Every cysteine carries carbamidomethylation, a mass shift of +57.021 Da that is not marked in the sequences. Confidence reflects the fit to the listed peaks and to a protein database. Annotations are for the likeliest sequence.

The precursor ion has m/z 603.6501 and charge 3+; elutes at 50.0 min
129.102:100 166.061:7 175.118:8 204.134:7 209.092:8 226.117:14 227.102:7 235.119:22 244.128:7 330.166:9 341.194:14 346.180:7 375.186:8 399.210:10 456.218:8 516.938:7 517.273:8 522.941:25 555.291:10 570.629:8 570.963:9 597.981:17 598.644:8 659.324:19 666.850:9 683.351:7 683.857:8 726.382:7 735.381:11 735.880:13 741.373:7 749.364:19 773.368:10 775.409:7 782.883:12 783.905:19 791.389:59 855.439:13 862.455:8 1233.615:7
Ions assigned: 175.118 is y1 | 399.210 is y3 | 659.324 is y5 | 330.166 is y5++ | 773.368 is y6 | 683.351 is y11++ | 791.389 is y13++ | 855.439 is y14++ | 570.629 is y14+++ | 782.883 is y13-NH3++ | 570.963 is y14+++ M+1 | 683.857 is y11++ M+1
Candidates, best first: {"VKTDRPLPENPYHSR": "near certain, 99%"}
Mass error: -2.5 ppm; Intensity explained: 31%; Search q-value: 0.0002; Measured neutral mass: 1807.928 Da
Looks chimeric with: DKPHVNVGTIGHVDHGK (3+), giving 204.134 is y2 | 244.128 is b2 | 341.194 is y3 | 456.218 is y4 | 555.291 is y5 | 749.364 is y7 | 862.455 is y8

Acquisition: The study covers Homo sapiens and Mus musculus. Digestion protease: trypsin. The instrument used was Q Exactive.